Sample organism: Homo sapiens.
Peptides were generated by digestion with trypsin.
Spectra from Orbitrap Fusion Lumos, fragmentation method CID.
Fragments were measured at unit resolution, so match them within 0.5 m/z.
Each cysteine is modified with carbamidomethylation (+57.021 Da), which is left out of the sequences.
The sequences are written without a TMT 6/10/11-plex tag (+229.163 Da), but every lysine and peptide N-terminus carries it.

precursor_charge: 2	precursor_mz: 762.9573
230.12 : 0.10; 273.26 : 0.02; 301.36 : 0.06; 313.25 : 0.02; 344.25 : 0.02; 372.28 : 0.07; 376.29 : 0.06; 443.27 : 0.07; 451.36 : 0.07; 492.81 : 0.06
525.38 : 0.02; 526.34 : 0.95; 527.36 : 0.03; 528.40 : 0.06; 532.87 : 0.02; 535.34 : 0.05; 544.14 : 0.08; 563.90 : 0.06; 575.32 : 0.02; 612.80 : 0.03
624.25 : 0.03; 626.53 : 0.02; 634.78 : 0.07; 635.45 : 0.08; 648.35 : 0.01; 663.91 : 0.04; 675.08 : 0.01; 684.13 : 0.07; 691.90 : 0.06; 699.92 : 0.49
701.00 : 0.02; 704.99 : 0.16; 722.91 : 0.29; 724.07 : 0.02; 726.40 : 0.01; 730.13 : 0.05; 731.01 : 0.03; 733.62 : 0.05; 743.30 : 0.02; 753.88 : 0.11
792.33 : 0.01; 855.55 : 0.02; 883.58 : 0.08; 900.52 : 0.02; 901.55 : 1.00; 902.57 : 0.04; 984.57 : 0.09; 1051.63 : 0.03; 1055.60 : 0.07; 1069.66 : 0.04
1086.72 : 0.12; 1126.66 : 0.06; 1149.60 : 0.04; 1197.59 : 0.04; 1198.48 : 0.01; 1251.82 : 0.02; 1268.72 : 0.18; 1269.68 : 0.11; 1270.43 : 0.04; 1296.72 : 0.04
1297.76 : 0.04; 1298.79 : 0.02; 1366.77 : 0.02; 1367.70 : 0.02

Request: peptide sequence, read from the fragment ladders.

Neutral mass 1523.900 Da (precursor m/z 762.9573, 2+).

Reading from the C-terminal end, the y series starts at water plus a proton (19.018):
y1 376.29: +357.27 = K(+229.16)
y2 733.62: +357.33 = K(+229.16)
y4 901.55: +167.93 = tentatively A + P, order unknown
How far from the last y ion to MH+? 623.36 = an unread stretch

Starting from a proton (1.007), the b series reads from the N-terminus:
b1 301.36: +300.35 = A with the terminal +229.16
b2 372.28: +70.92 = A
b3 443.27: +70.99 = A
b(n) 624.25: +180.98 = an unread stretch
b(n) 792.33: +168.08 = tentatively A + P, order unknown
b(n) 1149.60: +357.27 = K(+229.16)
Delta (MH+ - H2O - last b): 357.30 = K(+229.16)

So far the sequence reads AAA<gap 180.98><gap 168.08>KK, with masses in place of the unread parts.

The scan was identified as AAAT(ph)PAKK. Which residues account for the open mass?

Gap 180.98 -> T(ph) (181.014)
Gap 168.08 -> PA (168.090)
Its calculated mass is 1523.905 Da, and the precursor gives 1523.900.

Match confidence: 0.99
Labelled peaks:
y4: 901.55
b4-H3PO4 or b7-H3PO4(2+): 526.34
prec-H2O(2+): 753.88
y5-H3PO4: 984.57
y4-H2O: 883.58
b3: 443.27
y6-H3PO4: 1055.60
y4(2+): 451.36
b2: 372.28
y6-H3PO4(2+): 528.40
y7-H3PO4(2+): 563.90
b1: 301.36
y5-H3PO4(2+): 492.81
y1: 376.29
y7-H3PO4: 1126.66
y2: 733.62
y4 iso1: 902.57
b7: 1149.60
b4: 624.25
b7-H3PO4: 1051.63
a1: 273.26
a2: 344.25
b6: 792.33